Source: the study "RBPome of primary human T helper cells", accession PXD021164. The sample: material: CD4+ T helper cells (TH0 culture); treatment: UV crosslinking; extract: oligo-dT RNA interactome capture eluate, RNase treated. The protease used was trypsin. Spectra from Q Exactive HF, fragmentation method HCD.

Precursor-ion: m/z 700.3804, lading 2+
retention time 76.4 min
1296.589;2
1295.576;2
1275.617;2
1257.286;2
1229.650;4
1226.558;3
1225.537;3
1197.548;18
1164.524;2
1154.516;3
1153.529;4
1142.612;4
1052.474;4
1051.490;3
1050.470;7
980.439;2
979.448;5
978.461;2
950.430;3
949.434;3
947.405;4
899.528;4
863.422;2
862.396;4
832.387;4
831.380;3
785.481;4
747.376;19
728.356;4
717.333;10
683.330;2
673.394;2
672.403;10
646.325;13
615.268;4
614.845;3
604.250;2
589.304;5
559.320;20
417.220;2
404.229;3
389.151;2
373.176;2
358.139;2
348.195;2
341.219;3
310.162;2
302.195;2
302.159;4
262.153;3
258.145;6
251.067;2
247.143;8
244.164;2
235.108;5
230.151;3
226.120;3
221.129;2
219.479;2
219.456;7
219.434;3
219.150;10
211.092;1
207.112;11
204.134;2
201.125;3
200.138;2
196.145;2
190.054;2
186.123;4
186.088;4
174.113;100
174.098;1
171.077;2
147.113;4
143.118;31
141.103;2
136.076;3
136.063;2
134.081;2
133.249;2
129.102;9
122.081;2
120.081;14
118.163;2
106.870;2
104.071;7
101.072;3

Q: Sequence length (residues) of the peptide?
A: It has 12 residues.

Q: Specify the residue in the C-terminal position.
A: It is arginine (R).

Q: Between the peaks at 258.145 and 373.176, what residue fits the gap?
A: A residue mass of 115.027, that of aspartate (D), matches the observed gap of 115.031.

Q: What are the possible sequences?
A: (cam)-ISDQNIIPSVTR
Estimated confidence: fairly high, 90%

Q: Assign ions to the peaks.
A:
immonium Q 101.072
a1 143.118
a2 230.151
b2 258.145
b3 373.176
y5 559.320
b5 615.268
y6 672.403
b6 728.356
y7 785.481
y8 899.528
y10 1142.612
y11 1229.650

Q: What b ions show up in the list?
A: b2, b3, b5 and b6.

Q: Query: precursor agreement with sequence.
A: The calculated m/z equals 700.3806; accordingly, the error equals -0.3 ppm.

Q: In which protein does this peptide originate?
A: GRB10-interacting GYF protein 2 (GIGYF2, Q6Y7W6), residues 670 to 681.

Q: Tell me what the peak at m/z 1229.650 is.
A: m/z 1229.650 is y11: the last 11 residues (SDQNIIPSVTR), charge 1+.